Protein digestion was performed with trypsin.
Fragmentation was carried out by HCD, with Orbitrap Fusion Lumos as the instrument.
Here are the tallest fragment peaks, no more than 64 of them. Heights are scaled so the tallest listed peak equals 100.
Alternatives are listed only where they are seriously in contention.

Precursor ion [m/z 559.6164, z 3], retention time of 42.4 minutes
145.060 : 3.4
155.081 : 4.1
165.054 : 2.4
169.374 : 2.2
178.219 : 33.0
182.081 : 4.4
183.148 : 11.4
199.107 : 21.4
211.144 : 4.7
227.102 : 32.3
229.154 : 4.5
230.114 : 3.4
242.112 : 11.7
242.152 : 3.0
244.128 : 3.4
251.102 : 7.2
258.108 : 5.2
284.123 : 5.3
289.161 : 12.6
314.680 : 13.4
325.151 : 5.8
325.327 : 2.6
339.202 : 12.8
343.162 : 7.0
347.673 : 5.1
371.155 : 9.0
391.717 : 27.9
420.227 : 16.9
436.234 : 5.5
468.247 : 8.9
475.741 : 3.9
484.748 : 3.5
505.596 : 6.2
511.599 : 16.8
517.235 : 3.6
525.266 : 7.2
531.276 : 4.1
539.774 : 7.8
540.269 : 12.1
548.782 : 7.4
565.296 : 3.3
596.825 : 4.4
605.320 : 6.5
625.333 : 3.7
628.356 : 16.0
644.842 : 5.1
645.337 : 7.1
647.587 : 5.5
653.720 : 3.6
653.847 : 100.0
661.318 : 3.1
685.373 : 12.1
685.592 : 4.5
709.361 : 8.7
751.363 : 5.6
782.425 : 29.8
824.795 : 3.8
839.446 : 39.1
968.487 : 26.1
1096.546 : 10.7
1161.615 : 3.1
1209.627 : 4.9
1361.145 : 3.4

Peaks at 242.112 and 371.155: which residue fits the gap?
Gap 129.043: glutamate (E), residue mass 129.043.

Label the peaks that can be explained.
y3 +GGR at 289.161 | y5 +PK(+114.04) at 628.356 | y5^2+ at 314.680 | y6 +G at 685.373 | y7 +P at 782.425 | y7^2+ at 391.717 | y8 +G at 839.446 | y8^2+ at 420.227 | y9 +E at 968.487 | y9^2+ at 484.748 | y10 +Q at 1096.546 | y10^2+ at 548.782 | y11 +L at 1209.627 | y11^2+ at 605.320 | y12^2+ +P at 653.847 | y14^3+ +PE at 511.599 | b2 +SG at 145.060 | b3 +P at 242.112 | b4 +E at 371.155 | y9-H2O^2+ at 475.741 | y10-H2O^2+ at 539.774 | y10-NH3^2+ at 540.269 | y12-H2O^2+ at 644.842 | y12-NH3^2+ at 645.337 | a4 at 343.162 | internal GP at 155.081 | internal PL-CO at 183.148 | internal PE-CO at 199.107 | internal PL at 211.144 | internal PE at 227.102 | internal QE-CO at 230.114 | internal LQ at 242.152 | internal QE at 258.108 | internal GPE at 284.123 | internal PLQ at 339.202 | internal EPLQ at 468.247 | internal PLQEG at 525.266 | internal PEPLQ at 565.296

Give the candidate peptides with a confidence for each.
SGPEPLQEGPGPK(+114.04)GGR
Match confidence: firm